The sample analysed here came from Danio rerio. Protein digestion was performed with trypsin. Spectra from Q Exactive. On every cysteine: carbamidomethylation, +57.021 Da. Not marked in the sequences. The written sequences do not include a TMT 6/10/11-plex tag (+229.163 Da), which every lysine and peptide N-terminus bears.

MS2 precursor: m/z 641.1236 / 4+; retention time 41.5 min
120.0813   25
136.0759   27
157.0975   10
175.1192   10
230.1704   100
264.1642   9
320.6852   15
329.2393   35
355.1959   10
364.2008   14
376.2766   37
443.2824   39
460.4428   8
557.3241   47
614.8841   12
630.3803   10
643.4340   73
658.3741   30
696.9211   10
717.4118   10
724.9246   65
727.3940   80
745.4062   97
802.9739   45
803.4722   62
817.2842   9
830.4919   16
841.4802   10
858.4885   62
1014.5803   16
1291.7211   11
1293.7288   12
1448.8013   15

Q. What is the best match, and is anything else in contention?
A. VNNTSLVGVGYTQSLRPGIK
Confidence: high

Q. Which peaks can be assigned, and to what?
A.
ion	m/z
immonium Y	136.0759
int VG	157.0975
intact tag	230.1704
b(1)	329.2393
y(1)	376.2766
b(2)	443.2824
b(3)	557.3241
y(9)++	614.8841
a(4)	630.3803
y(4)	643.4340
b(4)	658.3741
a(5)	717.4118
y(11)++	724.9246
b(5)-H2O	727.3940
b(5)	745.4062
y(13)++	802.9739
y(13)++ M+1	803.4722
a(6)	830.4919
b(6)	858.4885
b(8)	1014.5803